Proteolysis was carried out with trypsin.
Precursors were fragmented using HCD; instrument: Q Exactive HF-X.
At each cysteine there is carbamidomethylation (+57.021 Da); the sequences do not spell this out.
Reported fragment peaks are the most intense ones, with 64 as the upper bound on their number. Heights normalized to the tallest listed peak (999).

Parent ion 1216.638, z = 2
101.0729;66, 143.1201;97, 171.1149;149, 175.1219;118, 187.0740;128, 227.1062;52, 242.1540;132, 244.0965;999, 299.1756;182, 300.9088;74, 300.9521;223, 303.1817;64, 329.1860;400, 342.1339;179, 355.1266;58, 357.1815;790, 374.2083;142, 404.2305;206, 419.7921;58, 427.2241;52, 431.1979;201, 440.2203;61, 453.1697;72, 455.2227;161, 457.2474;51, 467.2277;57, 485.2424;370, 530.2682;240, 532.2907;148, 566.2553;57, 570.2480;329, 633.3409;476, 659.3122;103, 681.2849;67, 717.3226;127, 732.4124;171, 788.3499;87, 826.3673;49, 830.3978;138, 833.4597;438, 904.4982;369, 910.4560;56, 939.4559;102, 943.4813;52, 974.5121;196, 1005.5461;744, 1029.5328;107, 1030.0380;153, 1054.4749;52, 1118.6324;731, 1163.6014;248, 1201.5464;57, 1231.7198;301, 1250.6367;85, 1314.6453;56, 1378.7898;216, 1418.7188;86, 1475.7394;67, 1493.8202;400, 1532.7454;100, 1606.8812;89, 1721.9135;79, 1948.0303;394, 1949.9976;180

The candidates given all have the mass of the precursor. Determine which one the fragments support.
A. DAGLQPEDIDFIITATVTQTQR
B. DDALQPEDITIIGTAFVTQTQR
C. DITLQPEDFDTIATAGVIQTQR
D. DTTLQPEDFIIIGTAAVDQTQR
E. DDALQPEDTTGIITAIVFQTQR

Answer: A (DAGLQPEDIDFIITATVTQTQR). b and y ions with a match: 24 for A, 6 for B, 4 for C, 4 for D and 4 for E.

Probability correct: 0.99
Fragment assignments: immonium Q 101.0729; int GL-28 143.1201; int GL 171.1149; y_1 175.1219; b_2 187.0740; int PE 227.1062; int LQ 242.1540; b_3 244.0965; int GLQ 299.1756; y_2 303.1817; a_4 329.1860; int PED 342.1339; b_4 357.1815; y_3 404.2305; int PEDI 455.2227; a_5 457.2474; b_5-18 467.2277; b_5 485.2424; y_4 532.2907; int PEDID 570.2480; y_5 633.3409; int PEDIDF 717.3226; y_6 732.4124; b_8 826.3673; y_7 833.4597; y_8 904.4982; b_9 939.4559; y_17^2 974.5121; y_9 1005.5461; y_18-17^2 1030.0380; b_10 1054.4749; y_10 1118.6324; b_11 1201.5464; y_11 1231.7198; b_12 1314.6453; y_12 1378.7898; y_13 1493.8202; y_17 1948.0303